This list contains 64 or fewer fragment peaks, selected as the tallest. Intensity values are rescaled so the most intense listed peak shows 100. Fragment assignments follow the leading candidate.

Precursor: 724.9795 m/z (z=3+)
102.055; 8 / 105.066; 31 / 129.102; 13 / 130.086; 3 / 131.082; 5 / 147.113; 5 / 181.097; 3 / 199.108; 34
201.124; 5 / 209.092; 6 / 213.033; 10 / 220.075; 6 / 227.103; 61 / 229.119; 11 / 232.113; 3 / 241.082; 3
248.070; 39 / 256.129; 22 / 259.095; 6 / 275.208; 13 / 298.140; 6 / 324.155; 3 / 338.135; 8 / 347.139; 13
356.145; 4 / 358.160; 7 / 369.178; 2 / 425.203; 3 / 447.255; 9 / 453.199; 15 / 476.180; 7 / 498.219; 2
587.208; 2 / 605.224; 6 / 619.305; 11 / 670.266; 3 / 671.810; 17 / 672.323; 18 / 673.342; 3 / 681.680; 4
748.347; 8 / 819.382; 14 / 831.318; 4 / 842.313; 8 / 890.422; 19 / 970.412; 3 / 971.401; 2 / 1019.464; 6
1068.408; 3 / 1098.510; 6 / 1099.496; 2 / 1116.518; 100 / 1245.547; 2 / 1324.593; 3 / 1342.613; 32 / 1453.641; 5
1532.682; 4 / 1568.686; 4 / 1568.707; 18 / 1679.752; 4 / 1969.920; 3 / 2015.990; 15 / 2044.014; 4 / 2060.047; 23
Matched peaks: 102.055 imm(E) | 129.102 y1-H2O | 130.086 y1-NH3 | 147.113 y1 | 199.108 internal EP-CO | 201.124 internal VE-CO | 209.092 internal EP-H2O | 220.075 a2 | 227.103 internal EP | 229.119 internal VE | 248.070 b2 | 275.208 y2 | 298.140 internal PEA | 324.155 internal PEP | 338.135 internal EEP-H2O | 347.139 b3 | 356.145 internal EEP | 358.160 internal VEE | 369.178 internal PEAA | 447.255 y4 | 453.199 internal EPEP | 476.180 b4 | 498.219 internal PEAAE | 587.208 b5-H2O | 605.224 b5 | 619.305 y6 | 671.810 y13++ | 748.347 y7 | 819.382 y8 | 831.318 b7 | 890.422 y9 | 1019.464 y10 | 1098.510 y11-H2O | 1099.496 y11-NH3 | 1116.518 y11 | 1324.593 y13-H2O | 1342.613 y13 | 1453.641 y14-H2O | 1568.707 y15 | 1679.752 y16-H2O
Candidate sequences: {"SC(cam)VEEPEPEPEAAEGDGDKK": "confident, 99%"}
Modified residues: carbamidomethylation on C2 | Chemical formula: C88H137N23O39S | Theoretical neutral mass: 2171.9165 Da | Intensity explained: 75% | Cleavages seen: 14 of 19 | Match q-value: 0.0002 | Residues whose order the peaks leave open: S1-C2, P6-E7, P8-E9, G15-D16, G17-D18

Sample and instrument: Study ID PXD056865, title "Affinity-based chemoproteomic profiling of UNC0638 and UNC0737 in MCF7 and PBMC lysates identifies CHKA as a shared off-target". Sample origin: Homo sapiens. Conditions of this sample: strain: MCF7; material: whole cell lysate; extract: affinity pull-down on immobilised UNC0965 (biotinylated UNC0638). The proteins had been digested by trypsin. Run on Q Exactive. Fragments with a clear isotope pattern were recalculated as singly charged ions.